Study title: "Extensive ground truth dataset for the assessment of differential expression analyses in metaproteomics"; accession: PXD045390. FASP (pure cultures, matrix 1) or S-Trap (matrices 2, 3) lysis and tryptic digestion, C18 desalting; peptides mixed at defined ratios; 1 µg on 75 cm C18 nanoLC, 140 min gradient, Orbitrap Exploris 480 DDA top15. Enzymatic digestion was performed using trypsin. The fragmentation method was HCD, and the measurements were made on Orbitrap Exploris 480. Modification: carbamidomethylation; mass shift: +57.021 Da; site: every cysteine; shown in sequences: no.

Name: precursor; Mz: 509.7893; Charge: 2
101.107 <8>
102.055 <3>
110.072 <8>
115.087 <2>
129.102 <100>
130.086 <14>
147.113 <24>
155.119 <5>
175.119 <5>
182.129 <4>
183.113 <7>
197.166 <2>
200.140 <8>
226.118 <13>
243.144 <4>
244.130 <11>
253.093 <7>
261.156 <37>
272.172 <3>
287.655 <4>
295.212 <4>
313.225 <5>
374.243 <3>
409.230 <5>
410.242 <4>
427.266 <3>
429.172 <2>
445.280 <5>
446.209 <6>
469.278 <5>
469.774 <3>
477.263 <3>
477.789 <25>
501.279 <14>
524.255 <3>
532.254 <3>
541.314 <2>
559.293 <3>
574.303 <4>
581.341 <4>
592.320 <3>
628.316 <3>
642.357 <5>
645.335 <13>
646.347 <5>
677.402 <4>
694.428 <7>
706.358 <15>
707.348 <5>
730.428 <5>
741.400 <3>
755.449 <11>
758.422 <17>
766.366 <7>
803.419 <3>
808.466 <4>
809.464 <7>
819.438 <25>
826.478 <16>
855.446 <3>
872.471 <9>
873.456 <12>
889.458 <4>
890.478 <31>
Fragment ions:
m/z 147.113: y1 +K
m/z 261.156: y2 +N
m/z 374.243: y3 +I
m/z 445.280: y4 +A
m/z 592.320: y5 +M[+15.9949]
m/z 706.358: y6 +N
m/z 819.438: y7 +L
m/z 890.478: y8 +A
m/z 200.140: b2 +KA
m/z 313.225: b3 +L
m/z 427.266: b4 +N
m/z 574.303: b5 +M[+15.9949]
m/z 287.655: b5(2+)
m/z 645.335: b6 +A
m/z 758.422: b7 +I
m/z 872.471: b8 +N
m/z 129.102: y1-H2O
m/z 130.086: y1-NH3
m/z 243.144: y2-H2O
m/z 244.130: y2-NH3
m/z 642.357: y6-CH4SO
m/z 826.478: y8-CH4SO
m/z 873.456: y8-NH3
m/z 182.129: b2-H2O
m/z 183.113: b2-NH3
m/z 295.212: b3-H2O
m/z 410.242: b4-NH3
m/z 581.341: b6-CH4SO
m/z 628.316: b6-NH3
m/z 694.428: b7-CH4SO
m/z 741.400: b7-NH3
m/z 808.466: b8-CH4SO
m/z 855.446: b8-NH3
m/z 101.107: a1
m/z 730.428: a7
m/z 477.789: parent-CH4SO(2+)
m/z 501.279: parent-NH3(2+)
m/z 446.209: internal-ALNM[+15.9949]
Peptide candidates:
  KALNM[+15.9949]AINK (prob. 99%)
Chemical formula: C43H79N13O13S; Calculated monoisotopic mass: 1017.5641 Da; Error: -0.1 ppm; Bond coverage: 8 of 8; Neutral mass: 1017.564 Da; Residues the ladder does not order: none